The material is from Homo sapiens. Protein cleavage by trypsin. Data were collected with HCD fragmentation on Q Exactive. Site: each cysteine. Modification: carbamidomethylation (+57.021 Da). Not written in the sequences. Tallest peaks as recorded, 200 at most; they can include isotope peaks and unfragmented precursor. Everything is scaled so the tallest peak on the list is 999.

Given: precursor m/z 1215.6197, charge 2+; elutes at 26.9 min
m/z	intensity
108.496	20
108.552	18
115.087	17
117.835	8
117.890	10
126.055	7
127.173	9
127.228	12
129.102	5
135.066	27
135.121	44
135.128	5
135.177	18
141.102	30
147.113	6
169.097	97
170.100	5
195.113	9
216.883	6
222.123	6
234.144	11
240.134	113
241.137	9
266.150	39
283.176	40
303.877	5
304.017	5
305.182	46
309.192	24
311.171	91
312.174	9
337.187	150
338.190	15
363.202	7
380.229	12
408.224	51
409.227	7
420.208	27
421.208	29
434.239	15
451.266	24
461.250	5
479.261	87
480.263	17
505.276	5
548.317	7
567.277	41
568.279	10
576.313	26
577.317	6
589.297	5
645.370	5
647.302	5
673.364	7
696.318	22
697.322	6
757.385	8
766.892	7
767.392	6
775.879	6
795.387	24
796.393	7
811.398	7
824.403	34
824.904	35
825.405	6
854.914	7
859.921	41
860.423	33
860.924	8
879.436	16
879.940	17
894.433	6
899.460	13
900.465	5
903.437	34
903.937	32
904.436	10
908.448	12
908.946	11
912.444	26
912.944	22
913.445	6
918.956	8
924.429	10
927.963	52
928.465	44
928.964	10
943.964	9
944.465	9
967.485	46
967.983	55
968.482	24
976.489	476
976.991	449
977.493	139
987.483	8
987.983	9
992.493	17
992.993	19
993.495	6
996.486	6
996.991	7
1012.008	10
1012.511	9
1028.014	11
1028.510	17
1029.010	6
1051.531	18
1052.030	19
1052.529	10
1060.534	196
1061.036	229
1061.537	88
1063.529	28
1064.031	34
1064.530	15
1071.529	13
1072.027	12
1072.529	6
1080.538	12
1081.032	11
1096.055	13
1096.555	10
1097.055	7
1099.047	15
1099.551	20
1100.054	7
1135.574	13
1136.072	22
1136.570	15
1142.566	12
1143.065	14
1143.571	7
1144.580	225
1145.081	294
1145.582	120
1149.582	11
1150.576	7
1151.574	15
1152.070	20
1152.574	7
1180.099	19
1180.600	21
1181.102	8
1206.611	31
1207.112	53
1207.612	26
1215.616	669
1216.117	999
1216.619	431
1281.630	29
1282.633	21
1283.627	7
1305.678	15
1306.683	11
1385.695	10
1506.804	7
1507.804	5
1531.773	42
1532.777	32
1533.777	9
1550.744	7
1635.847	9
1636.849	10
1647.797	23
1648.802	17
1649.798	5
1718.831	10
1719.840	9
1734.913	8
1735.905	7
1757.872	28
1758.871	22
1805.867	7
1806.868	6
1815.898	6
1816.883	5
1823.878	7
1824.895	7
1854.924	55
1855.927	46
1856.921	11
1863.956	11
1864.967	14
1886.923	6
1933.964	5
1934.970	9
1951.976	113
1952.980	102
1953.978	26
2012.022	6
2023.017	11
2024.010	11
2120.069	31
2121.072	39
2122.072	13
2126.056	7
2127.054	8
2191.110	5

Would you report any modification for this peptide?
No reportable modification.

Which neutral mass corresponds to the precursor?
2429.225 Da. Working: subtract the proton mass 1.00728 from the m/z, then multiply by 2.

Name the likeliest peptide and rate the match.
{"AAPAPAPPPEPERPKEVEFDASK": "99%"}

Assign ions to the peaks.
a2 at 115.087, y1-H2O at 129.102, int AP-CO at 141.102, y1 at 147.113, int AP at 169.097, int AP+i at 170.100, int PP at 195.113, b3-H2O at 222.123, y2 at 234.144, b3 at 240.134, b3+i at 241.137, int PAP at 266.150, a4 at 283.176, y3 at 305.182, b4 at 311.171, b4+i at 312.174, int APAP at 337.187, int APAP+i at 338.190, int PAPP at 363.202, a5 at 380.229, b5 at 408.224, b5+i at 409.227, y4 at 420.208, int PPPE at 421.208, int PAPAP at 434.239, a6 at 451.266, b6-H2O at 461.250, b6 at 479.261, b6+i at 480.263, a7 at 548.317, y5 at 567.277, y5+i at 568.279, b7 at 576.313, b7+i at 577.317, int PAPPPE at 589.297, a8 at 645.370, int PPPEPE at 647.302, b8 at 673.364, y6 at 696.318, y6+i at 697.322, y13-H2O²⁺ at 757.385, y7 at 795.387, y7+i at 796.393, y15²⁺ at 879.436, y15²⁺+i at 879.940, b10 at 899.460, b10+i at 900.465, y16-H2O²⁺ at 918.956, y8 at 924.429, y16²⁺ at 927.963, y16²⁺+i at 928.465, y16²⁺+2i at 928.964, y17-H2O²⁺ at 967.485, y17-H2O²⁺+i at 967.983, y17-H2O²⁺+2i at 968.482, y17²⁺ at 976.489, y17²⁺+i at 976.991, y17²⁺+2i at 977.493, y18²⁺ at 1012.008, y18²⁺+i at 1012.511, y19-H2O²⁺ at 1051.531, y19-H2O²⁺+i at 1052.030, y19-H2O²⁺+2i at 1052.529, y19²⁺ at 1060.534, y19²⁺+i at 1061.036, y19²⁺+2i at 1061.537, b20²⁺ at 1063.529, b20²⁺+i at 1064.031, b20²⁺+2i at 1064.530, y20²⁺ at 1096.055, y20²⁺+i at 1096.555, y20²⁺+2i at 1097.055, b21²⁺ at 1099.047, b21²⁺+i at 1099.551, b21²⁺+2i at 1100.054, y21-H2O²⁺ at 1135.574, y21-NH3²⁺ at 1136.072, y21-NH3²⁺+i at 1136.570, b22²⁺ at 1142.566, b22²⁺+i at 1143.065, b22²⁺+2i at 1143.571, y21²⁺ at 1144.580, y21²⁺+i at 1145.081, y21²⁺+2i at 1145.582, y10 at 1149.582, y10+i at 1150.576, y22²⁺ at 1180.099, y22²⁺+i at 1180.600, y22²⁺+2i at 1181.102, precursor-H2O²⁺ at 1206.611, precursor-NH3²⁺ at 1207.112, precursor-NH3²⁺+i at 1207.612, precursor²⁺ at 1215.616, precursor²⁺+i at 1216.117, precursor²⁺+2i at 1216.619, y11 at 1305.678, y11+i at 1306.683, b15 at 1506.804, b15+i at 1507.804, y13 at 1531.773, y13+i at 1532.777, y13+2i at 1533.777, b16 at 1635.847, b16+i at 1636.849, b17 at 1734.913, b17+i at 1735.905, y15 at 1757.872, y15+i at 1758.871, y16 at 1854.924, y16+i at 1855.927, y16+2i at 1856.921, b18 at 1863.956, b18+i at 1864.967, y17-H2O at 1933.964, y17-H2O+i at 1934.970, y17 at 1951.976, y17+i at 1952.980, y17+2i at 1953.978, y18 at 2023.017, y18+i at 2024.010, y19 at 2120.069, y19+i at 2121.072, y19+2i at 2122.072, b20 at 2126.056, b20+i at 2127.054, y20 at 2191.110

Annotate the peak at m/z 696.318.
The ion observed at m/z 696.318 is y6. It represents the last 6 residues (EFDASK), charge 1+.

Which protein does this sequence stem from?
Myosin light chain 3 (MYL3, P08590), residues 19 to 41.